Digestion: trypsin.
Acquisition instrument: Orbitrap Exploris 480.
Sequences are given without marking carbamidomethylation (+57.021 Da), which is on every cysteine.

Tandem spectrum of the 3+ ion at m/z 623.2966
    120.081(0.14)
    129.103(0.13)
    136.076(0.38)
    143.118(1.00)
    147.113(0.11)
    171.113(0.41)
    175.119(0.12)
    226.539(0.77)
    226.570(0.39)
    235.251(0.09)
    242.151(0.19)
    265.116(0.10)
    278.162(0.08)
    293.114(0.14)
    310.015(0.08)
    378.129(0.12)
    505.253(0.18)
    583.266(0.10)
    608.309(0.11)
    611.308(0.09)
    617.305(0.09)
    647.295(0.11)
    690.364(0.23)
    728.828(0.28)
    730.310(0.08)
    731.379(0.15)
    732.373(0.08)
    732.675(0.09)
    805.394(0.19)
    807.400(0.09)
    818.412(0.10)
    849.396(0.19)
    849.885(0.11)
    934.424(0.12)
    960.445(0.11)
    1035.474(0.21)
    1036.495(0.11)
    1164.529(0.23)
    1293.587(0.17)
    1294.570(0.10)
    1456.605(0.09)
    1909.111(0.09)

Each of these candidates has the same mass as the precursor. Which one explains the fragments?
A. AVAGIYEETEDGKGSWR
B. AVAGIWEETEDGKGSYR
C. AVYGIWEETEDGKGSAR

AVAGIYEETEDGKGSWR, listed as A.

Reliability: 0.99
Identified fragments: 143.118 (a2); 171.113 (b2); 136.076 (imm Y); 728.828 (y12^2+); 1164.529 (y10); 690.364 (y6); 1035.474 (y9); 805.394 (y7); 849.396 (y15^2+); 242.151 (b3); 505.253 (y4); 1293.587 (y11); 293.114 (internal-YE); 934.424 (y8); 175.119 (y1); 647.295 (y11^2+); 265.116 (internal-YE-CO); 617.305 (precursor-H2O^3+); 1456.605 (y12)